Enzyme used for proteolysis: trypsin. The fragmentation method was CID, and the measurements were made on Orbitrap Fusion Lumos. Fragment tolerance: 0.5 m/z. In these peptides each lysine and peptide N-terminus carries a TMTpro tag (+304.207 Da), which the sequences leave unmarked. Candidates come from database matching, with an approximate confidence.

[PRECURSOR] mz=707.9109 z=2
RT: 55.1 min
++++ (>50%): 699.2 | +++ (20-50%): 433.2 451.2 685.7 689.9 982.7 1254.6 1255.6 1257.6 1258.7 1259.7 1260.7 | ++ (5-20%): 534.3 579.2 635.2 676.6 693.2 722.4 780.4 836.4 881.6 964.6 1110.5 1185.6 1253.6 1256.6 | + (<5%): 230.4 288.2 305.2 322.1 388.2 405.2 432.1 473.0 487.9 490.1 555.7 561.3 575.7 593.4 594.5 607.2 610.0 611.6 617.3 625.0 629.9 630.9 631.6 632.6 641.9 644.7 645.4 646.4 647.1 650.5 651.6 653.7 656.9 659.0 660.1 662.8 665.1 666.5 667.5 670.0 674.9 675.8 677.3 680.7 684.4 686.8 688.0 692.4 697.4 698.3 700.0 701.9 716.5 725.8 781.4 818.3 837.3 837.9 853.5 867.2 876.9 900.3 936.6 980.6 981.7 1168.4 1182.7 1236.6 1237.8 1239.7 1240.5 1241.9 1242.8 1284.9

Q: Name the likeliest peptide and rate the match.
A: QTTSNQK, very strong

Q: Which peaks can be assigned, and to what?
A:
ion	m/z
a1	405.2
b1	433.2
y1	451.2
b2	534.3
y2	579.2
b3-H2O	617.3
b3	635.2
y3	693.2
p-H2O++	699.2
b4	722.4
y4	780.4
y4 M+1	781.4
b5	836.4
b5 M+1	837.3
y5	881.6
b6 or y6-H2O	964.6
y6	982.7

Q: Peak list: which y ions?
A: y1, y2, y3, y4, y5 and y6.

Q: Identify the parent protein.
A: Protein cordon-bleu (Cobl, Q5NBX1), residues 1075 to 1081.